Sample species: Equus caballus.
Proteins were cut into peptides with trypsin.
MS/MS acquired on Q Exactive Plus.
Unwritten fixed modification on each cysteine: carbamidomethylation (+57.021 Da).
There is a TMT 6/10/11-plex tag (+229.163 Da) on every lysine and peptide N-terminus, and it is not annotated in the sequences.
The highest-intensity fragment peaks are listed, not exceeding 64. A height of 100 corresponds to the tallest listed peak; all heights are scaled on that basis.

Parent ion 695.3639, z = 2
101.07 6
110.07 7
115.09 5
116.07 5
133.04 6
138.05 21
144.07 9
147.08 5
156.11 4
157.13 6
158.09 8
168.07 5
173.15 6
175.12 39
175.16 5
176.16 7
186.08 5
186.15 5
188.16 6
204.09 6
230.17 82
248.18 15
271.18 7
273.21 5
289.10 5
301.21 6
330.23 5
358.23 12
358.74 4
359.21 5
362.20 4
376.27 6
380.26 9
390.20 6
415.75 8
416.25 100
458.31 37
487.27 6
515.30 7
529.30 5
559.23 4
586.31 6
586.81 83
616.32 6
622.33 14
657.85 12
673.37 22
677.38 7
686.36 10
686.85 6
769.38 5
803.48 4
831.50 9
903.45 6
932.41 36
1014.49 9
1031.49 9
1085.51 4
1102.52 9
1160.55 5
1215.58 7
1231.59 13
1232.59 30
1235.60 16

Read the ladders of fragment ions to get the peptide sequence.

Precursor neutral mass is 1388.713 Da (m/z 695.3639, charge state 2+).

y series | from C-terminus | start H2O + H+ (19.018):
y1 175.12: +156.10 = R
y? 458.31: +283.19 = a stretch that the mass alone does not identify
y? 903.45: +445.14 = a stretch that the mass alone does not identify
From the last y ion to the whole peptide (MH+): 486.27 = a gap that may be A + W, or E + Q, after taking off the terminal +229.16 (this step gives no order)

b series, N-terminal residue first, counted from a proton (1.007):
b1 358.23: +357.22 = Q with the terminal +229.16
b2 487.27: +129.04 = E
b3 616.32: +129.05 = E
b? 932.41: +316.09 = a stretch that the mass alone does not identify
b? 1031.49: +99.08 = V
b? 1102.52: +71.03 = A
Spacing between the final b ion and MH+ minus water: 269.19 = a gap that may be L/I + R (this step gives no order)

Across the two ladders, b 1102.52 to the complement of y 175.12: 113.09 = L/I

Putting the steps together: QEE[316.09 Da]VALR. This is not a full sequence. Mass does not tell L from I, so L stands for either.

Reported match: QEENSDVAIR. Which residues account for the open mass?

NSD weighs 316.102, for the gap of 316.09.
Its calculated mass is 1388.710 Da, and the precursor gives 1388.713.

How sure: high
Marked peaks: {"intact tag": 230.17, "y1": 175.12, "y4": 458.31, "b6": 932.41, "b1": 358.23, "p-H2O++": 686.36, "b8": 1102.52, "y9-H2O": 1014.49, "b7": 1031.49, "y1-NH3": 158.09, "y2-NH3": 271.18, "b3": 616.32, "p-NH3++": 686.85, "y8": 903.45, "Imm-Q": 101.07, "b2": 487.27, "a1": 330.23, "b8-NH3": 1085.51}